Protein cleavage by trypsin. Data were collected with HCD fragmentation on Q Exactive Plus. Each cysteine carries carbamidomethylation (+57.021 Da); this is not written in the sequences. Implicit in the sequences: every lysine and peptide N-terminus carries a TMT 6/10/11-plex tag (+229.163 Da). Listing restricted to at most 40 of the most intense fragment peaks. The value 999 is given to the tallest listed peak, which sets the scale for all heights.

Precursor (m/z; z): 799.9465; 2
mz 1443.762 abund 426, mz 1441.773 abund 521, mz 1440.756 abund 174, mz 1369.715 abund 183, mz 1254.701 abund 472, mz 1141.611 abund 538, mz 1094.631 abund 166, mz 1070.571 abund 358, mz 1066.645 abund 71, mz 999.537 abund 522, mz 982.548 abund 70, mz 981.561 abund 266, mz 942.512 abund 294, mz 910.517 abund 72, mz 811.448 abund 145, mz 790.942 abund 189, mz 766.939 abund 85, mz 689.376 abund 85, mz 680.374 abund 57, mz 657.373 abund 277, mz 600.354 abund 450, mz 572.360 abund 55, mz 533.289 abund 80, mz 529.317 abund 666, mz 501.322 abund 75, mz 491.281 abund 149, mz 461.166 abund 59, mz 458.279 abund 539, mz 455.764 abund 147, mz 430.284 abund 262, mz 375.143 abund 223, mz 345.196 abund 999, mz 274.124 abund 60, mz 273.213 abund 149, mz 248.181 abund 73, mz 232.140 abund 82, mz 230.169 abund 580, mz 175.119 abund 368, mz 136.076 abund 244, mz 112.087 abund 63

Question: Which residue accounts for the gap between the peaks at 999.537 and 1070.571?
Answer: Gap: 71.034 | Match: alanine (A) | Residue mass: 71.037

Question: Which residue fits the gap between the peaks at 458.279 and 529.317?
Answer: Delta = 71.038; match: alanine (A) (residue mass 71.037).

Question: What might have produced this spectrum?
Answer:
- DIAAGPGVAILCGR - 99%

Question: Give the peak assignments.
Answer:
ion	m/z
y1	175.119
y2	232.140
y6	689.376
y9	942.512
y10	999.537
y11	1070.571
y12	1141.611
y13	1254.701
b1	345.196
b2	458.279
b3	529.317
b4	600.354
b5	657.373
b7	811.448
b8	910.517
b9	981.561
b10	1094.631
y3-NH3	375.143
a2	430.284
a3	501.322
a4	572.360
a10	1066.645
p-H2O²⁺	790.942
imm. R-NH3	112.087
intact tag	230.169

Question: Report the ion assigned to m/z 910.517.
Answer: The ion b8 accounts for m/z 910.517: the first 8 residues (DIAAGPGV), charge 1+.

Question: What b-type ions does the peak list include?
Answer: b1, b2, b3, b4, b5, b7, b8, b9 and b10.